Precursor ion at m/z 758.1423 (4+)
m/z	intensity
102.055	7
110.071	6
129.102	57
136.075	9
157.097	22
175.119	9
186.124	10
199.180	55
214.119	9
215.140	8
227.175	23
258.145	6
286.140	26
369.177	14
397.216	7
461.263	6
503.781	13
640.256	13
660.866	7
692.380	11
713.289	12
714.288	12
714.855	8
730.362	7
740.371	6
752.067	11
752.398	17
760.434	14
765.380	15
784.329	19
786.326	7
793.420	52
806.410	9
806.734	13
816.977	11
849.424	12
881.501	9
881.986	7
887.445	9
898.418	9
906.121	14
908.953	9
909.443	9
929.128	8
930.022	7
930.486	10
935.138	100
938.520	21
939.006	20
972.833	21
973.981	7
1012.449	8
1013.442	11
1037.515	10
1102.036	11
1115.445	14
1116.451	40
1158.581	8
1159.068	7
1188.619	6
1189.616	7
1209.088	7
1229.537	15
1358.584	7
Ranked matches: {"ILSGLETLEKEGMVTGYSDWKKQNFR": "99%"}
Modifications: none
Molecular formula: C135H213N35O42S
Precursor mass error: +2.4 ppm
Share of listed intensity explained: 40%
Backbone bonds with an ion: 14 of 25
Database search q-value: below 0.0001
Protein: Nucleoside-diphosphate sugar epimerase (Amuc_0441, B2UNG7)
Taxon: Akkermansia muciniphila
Residues whose order the peaks leave open: G4-L5, K10-E11, G12-V14, G16-D19, W20-K21, K22-F25
Identified fragments:
175.119 y1 +R
692.380 y5
503.781 y7(2+) +WK
714.855 y11(2+)
765.380 y12(2+) +T
908.953 y15(2+) +GMV
1037.515 y17(2+) +KE
1102.036 y18(2+) +E
1158.581 y19(2+) +L
1209.088 y20(2+) +T
806.410 y20(3+)
849.424 y21(3+) +E
906.121 y23(3+) +GL
935.138 y24(3+) +S
972.833 y25(3+) +L
227.175 b2 +IL
938.520 b9-H2O
199.180 a2
258.145 internal-LSG
102.055 imm(E)
136.075 imm(Y)
Probable second peptide in the scan: GVEICDLAMDYER/2 at m/z 757.34, with b2 157.097, b3 286.140, y5 713.289, y6 784.329, y8 1012.449

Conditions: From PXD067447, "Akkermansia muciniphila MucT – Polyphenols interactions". Taxon: Akkermansia muciniphila ATCC BAA-835. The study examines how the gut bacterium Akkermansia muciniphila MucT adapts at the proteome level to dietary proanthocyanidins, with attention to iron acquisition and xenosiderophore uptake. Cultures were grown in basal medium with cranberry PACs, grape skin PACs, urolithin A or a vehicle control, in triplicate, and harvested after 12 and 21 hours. The protease used was trypsin. For these measurements the instrument was Orbitrap Exploris 480 and fragmentation was done by HCD.